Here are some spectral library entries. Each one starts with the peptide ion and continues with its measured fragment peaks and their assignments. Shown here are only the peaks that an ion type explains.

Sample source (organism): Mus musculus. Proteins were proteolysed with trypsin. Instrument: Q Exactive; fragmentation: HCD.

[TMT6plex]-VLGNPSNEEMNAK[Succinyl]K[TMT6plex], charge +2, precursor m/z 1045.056
(230.1704; 1.00) <whole tag>
(299.1353; 0.01) <NPS internal>
(301.2440; 0.29) <a1>
(329.2388; 0.50) <b1>
(376.2761; 0.24) <y1>
(414.3279; 0.04) <a2>
(428.1779; 0.02) <PSNE internal>
(442.3231; 0.23) <b2>
(499.3453; 0.21) <b3>
(557.2211; 0.02) <PSNEE internal>
(585.3939; 0.14) <a4>
(604.3871; 0.12) <y2>
(613.3876; 0.39) <b4>
(675.4255; 0.08) <y3>
(710.4382; 0.01) <b5>
(789.4680; 0.06) <y4>
(797.4704; 0.01) <b6>
(911.5145; 0.05) <b7>
(920.5080; 0.06) <y5>
(1040.5520; 0.03) <b8>
(1049.5521; 0.03) <y6>
(1169.5952; 0.03) <b9>
(1414.6824; 0.02) <b11>
(1476.7183; 0.07) <y10>
(1485.7090; 0.01) <b12>
Certainty: fairly confident

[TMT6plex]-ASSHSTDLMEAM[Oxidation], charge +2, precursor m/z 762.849
(102.0555; 0.02) <E immonium>
(110.0718; 0.11) <H immonium>
(166.0535; 0.24) <y1>
(173.0923; 0.11) <y2-CH4SO>
(230.1704; 0.19) <whole tag>
(237.0907; 0.12) <y2>
(261.0900; 0.04) <ME internal>
(301.2080; 0.04) <b1>
(332.1283; 0.02) <MEA internal>
(348.1222; 0.04) <y3-H2O>
(388.2401; 0.05) <b2>
(391.7047; 0.06) <b6-H2O++>
(400.7090; 0.03) <b6++>
(447.2771; 0.03) <a3>
(449.2173; 0.26) <b7-H2O++>
(457.2631; 0.03) <b3-H2O>
(458.2226; 1.00) <b7++>
(475.2718; 0.12) <b3>
(505.7603; 0.03) <b8-H2O++>
(514.7650; 0.12) <b8++>
(584.3358; 0.05) <a4>
(594.3200; 0.03) <b4-H2O>
(612.3306; 0.09) <b4>
(699.3622; 0.02) <b5>
(915.4364; 0.13) <b7>
(1028.5192; 0.04) <b8>
Certainty: confident

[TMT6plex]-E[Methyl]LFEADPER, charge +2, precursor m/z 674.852
(102.0555; 0.01) <E immonium>
(112.0874; 0.03) <R-NH3 immonium>
(120.0811; 0.03) <F immonium>
(157.1085; 0.02) <y1-H2O>
(158.0925; 0.07) <y1-NH3>
(175.1191; 0.76) <y1>
(199.1078; 0.07) <PE-CO internal>
(227.1028; 0.12) <PE internal>
(230.1703; 0.35) <whole tag>
(277.1184; 0.01) <FE internal>
(286.1514; 0.01) <y2-H2O>
(287.1351; 0.03) <y2-NH3>
(304.1618; 0.02) <y2>
(345.2338; 0.12) <a1>
(373.2286; 0.34) <b1>
(383.2041; 0.06) <y3-H2O>
(384.1877; 0.12) <y3-NH3>
(401.2144; 1.00) <y3>
(458.3176; 0.06) <a2>
(486.3130; 0.22) <b2>
(587.2791; 0.02) <y5>
(605.3870; 0.03) <a3>
(633.3809; 0.12) <b3>
(734.4303; 0.04) <a4>
(762.4241; 0.14) <b4>
(833.4604; 0.06) <b5>
(863.3881; 0.01) <y7>
(948.4880; 0.26) <b6>
(976.4756; 0.01) <y8>
Certainty: fairly confident

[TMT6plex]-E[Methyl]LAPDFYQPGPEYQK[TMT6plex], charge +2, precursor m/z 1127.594
(120.0810; 0.03) <F immonium>
(136.0759; 0.05) <Y immonium>
(155.0816; 0.03) <PG internal>
(185.0921; 0.02) <PD-CO internal>
(213.0872; 0.11) <PD internal>
(227.1026; 0.04) <PE internal>
(230.1704; 1.00) <whole tag>
(284.1240; 0.06) <APD internal>
(292.1291; 0.01) <YQ internal>
(311.1399; 0.01) <FY internal>
(345.2338; 0.29) <a1>
(360.1566; 0.06) <PDF internal>
(373.2286; 0.88) <b1>
(376.2758; 0.21) <y1>
(381.1783; 0.04) <PGPE internal>
(390.1666; 0.02) <PEY internal>
(458.3181; 0.20) <a2>
(486.3130; 0.87) <b2>
(504.3347; 0.11) <y2>
(523.2193; 0.01) <PDFY internal>
(529.3561; 0.10) <a3>
(544.2405; 0.01) <PGPEY internal>
(557.3503; 0.60) <b3>
(651.2762; 0.03) <PDFYQ internal>
(667.3981; 0.15) <y3>
(672.2977; 0.01) <PGPEYQ internal>
(769.4293; 0.27) <b5>
(888.4993; 0.03) <a6>
(893.4956; 0.12) <y5>
(916.4974; 0.07) <b6>
(950.5140; 0.09) <y6>
(1030.5497; 0.03) <y7-NH3>
(1047.5681; 0.41) <y7>
(1051.5674; 0.02) <a7>
(1079.5591; 0.05) <b7>
(1158.5985; 0.05) <y8-NH3>
(1179.6223; 0.01) <a8>
(1207.6184; 0.04) <b8>
(1485.7550; 0.01) <y10>
(1697.8234; 0.02) <y12>
Certainty: fairly confident